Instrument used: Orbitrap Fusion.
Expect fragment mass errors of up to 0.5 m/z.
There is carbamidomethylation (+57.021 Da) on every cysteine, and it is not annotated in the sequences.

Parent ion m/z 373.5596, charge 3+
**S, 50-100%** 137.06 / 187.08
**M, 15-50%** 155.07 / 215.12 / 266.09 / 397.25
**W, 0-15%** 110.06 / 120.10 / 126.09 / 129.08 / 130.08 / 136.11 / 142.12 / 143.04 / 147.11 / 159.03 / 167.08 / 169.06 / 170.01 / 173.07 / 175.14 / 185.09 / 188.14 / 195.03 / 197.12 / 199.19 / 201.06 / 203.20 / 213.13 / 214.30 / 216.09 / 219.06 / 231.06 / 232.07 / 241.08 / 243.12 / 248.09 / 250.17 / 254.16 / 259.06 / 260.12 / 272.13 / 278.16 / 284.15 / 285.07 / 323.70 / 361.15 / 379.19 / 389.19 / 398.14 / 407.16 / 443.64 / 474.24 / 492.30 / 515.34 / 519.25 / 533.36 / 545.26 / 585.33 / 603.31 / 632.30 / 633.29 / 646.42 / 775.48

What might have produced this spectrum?
TLEEIK(+8)LEK(+8)
Reliability: firm, 99%
Not ruled out: n/a

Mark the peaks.
137.06 → y1-H2O
155.07 → y1
187.08 → a2
197.12 → b2-H2O
199.19 → y3^2
215.12 → b2
266.09 → y2-H2O
284.15 → y2
323.70 → y5^2
379.19 → y3-H2O or y6-H2O^2
397.25 → y3
398.14 → y3 13C
515.34 → y4-H2O
533.36 → y4
646.42 → y5
775.48 → y6

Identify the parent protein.
Zinc finger CCCH domain-containing protein 11A (ZC3H11A, O75152), residues 473 to 481.

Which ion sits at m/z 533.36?
It is y4 at m/z 533.36: the last 4 residues (KLEK), charge 1+.

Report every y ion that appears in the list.
y1, y2, y3, y4, y5 and y6.